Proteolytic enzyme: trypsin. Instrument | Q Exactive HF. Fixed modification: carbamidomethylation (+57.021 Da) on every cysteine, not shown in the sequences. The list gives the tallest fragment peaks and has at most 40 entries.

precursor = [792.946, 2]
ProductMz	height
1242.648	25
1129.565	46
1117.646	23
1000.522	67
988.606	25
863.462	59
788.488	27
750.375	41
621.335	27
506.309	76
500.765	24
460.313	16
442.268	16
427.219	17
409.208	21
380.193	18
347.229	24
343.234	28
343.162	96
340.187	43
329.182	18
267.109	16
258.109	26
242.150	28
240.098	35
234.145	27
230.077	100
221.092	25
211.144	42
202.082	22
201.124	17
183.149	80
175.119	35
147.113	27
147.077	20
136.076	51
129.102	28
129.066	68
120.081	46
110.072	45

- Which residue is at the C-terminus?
  That is lysine (K).

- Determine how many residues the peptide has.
  The peptide has 14 residues.

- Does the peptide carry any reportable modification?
  No.

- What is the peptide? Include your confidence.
  #1 EQPLESISQLILSK - very high, 99%

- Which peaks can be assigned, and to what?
  147.113 is y1; 234.145 is y2; 347.229 is y3; 460.313 is y4; 788.488 is y7; 988.606 is y9; 1117.646 is y10; 258.109 is b2; 129.102 is y1-H2O; 240.098 is b2-H2O

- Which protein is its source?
  CDP-glycerol glycerophosphotransferase (AS572_09520, A0AAP7YTE9), residues 544 to 557; number of other genes with the same peptide: 22.

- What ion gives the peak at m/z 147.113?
  m/z 147.113 = y1; the last residue (K), charge 1+.

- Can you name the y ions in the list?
  y1, y2, y3, y4, y7, y9 and y10.

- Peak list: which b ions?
  b2.